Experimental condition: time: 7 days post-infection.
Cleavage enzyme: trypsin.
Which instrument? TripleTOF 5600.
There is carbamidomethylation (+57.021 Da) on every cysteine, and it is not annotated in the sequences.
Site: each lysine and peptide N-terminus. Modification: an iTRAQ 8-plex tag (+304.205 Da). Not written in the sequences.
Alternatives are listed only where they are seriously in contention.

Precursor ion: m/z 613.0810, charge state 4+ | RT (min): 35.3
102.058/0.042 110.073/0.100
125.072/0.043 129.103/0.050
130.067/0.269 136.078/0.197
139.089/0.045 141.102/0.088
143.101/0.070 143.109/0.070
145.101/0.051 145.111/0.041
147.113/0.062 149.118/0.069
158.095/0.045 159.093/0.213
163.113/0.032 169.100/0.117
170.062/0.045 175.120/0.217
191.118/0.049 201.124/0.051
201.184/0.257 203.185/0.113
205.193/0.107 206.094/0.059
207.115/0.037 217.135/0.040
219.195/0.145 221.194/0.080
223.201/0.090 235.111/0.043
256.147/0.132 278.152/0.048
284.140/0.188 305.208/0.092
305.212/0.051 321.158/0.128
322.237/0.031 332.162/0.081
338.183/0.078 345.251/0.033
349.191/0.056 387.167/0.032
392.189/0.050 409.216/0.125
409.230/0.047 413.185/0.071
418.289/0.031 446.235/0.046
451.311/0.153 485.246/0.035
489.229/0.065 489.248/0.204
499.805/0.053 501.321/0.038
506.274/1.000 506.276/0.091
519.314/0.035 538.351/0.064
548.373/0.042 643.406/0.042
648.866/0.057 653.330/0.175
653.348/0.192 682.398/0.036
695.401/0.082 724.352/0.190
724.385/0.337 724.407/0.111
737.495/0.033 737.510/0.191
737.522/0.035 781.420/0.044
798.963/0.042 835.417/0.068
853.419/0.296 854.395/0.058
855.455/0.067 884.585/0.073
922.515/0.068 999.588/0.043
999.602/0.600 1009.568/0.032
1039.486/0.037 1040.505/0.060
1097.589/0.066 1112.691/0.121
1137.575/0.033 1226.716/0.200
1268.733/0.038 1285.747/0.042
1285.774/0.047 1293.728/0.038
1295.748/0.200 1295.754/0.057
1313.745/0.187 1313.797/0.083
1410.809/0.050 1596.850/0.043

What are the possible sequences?
KFDLNSPWEAFPAYR (near certain, 99%)

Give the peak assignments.
y1: 175.120
y2: 338.183
y3: 409.216
y4: 506.274
y5: 653.348
y6: 724.385
y7: 853.419
y8: 1039.486
b1: 737.510
b2: 884.585
b3: 999.602
b4: 1112.691
b5: 1226.716
b6: 1313.745
b7: 1410.809
b8 2+: 798.963
y1-NH3: 158.095
y2-NH3: 321.158
y3-NH3: 392.189
y4-NH3: 489.248
y7-H2O: 835.417
b6-H2O: 1295.754
b6-NH3 2+: 648.866
a6: 1285.774
int(PW): 284.140
int(PAY): 332.162
int(WEA): 387.167
imm Y: 136.078
imm W: 159.093
cleaved tag: 305.212

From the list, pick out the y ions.
y1, y2, y3, y4, y5, y6, y7 and y8.

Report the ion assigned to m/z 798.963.
At m/z 798.963: b8 2+, corresponding to the first 8 residues (KFDLNSPW), charge 2+.